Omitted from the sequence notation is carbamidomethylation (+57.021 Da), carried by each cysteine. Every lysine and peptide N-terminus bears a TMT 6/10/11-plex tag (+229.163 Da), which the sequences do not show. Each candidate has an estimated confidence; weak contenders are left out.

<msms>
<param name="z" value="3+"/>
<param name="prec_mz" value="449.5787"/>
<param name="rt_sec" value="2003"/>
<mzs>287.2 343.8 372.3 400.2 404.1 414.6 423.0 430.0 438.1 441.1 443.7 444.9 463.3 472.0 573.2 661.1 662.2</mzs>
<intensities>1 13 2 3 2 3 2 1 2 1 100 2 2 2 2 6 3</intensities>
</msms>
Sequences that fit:
- TNQIGTVNDR - fairly confident, 90%
Theoretical neutral mass: 1345.7153 Da | Protein match: IST1 homolog (Ist1, Q9CX00) | Location: 138-147 | Order taken from the database: T1-Q3, G5-V7, N8-R10
Annotated peaks:
343.8,b(4)^2
404.1,y(3)
443.7,parent-18^3
573.2,b(3)
661.1,y(6)
662.2,y(6) iso1

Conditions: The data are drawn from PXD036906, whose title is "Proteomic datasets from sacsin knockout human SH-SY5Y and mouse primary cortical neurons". The origin of the sample is Mus musculus. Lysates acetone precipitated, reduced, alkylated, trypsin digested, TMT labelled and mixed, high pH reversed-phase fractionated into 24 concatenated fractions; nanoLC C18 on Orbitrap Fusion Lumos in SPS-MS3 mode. Proteins were subjected to digestion with trypsin. Note that fragmentation was by CID. Fragments were measured at unit resolution, so match them within 0.5 m/z.